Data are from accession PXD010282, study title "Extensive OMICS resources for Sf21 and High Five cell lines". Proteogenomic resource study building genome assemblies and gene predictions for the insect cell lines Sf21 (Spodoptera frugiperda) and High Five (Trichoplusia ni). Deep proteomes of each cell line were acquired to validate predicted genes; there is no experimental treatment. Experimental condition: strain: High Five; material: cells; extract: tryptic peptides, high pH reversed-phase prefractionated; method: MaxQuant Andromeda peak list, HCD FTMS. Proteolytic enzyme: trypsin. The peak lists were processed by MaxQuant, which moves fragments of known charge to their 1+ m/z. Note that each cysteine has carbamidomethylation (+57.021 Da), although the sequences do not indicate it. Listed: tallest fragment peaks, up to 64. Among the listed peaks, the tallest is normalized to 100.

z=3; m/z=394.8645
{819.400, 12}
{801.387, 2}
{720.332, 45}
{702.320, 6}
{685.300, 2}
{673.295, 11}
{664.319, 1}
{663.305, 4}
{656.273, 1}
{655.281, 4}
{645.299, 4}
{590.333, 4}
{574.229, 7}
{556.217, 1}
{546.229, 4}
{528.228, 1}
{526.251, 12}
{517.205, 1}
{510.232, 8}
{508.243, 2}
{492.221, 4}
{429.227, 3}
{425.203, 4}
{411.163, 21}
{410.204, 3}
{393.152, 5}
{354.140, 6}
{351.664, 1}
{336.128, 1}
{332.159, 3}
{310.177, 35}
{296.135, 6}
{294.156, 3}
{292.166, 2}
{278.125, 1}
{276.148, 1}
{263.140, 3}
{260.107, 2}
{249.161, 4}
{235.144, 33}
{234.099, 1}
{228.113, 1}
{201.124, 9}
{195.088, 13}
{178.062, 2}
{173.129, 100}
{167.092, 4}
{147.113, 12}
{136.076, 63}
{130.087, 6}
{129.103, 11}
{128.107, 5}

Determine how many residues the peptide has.
A total of 10 residues.

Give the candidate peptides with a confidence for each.
SLYVGHTDYK [99%]

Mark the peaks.
147.113 y1
310.177 y2
425.203 y3
526.251 y4
663.305 y5
332.159 y5^2+
720.332 y6
819.400 y7
410.204 y7^2+
201.124 b2
129.103 y1-H2O
130.087 y1-NH3
292.166 y2-H2O
508.243 y4-H2O
645.299 y5-H2O
702.320 y6-H2O
351.664 y6-H2O^2+
801.387 y7-H2O
173.129 a2
167.092 internal GH-CO
195.088 internal GH
235.144 internal YV-CO
263.140 internal YV
278.125 internal GHT-H2O
294.156 internal VGH
296.135 internal GHT
336.128 internal HTD-H2O
354.140 internal HTD
411.163 internal GHTD
517.205 internal HTDY
136.076 imm. Y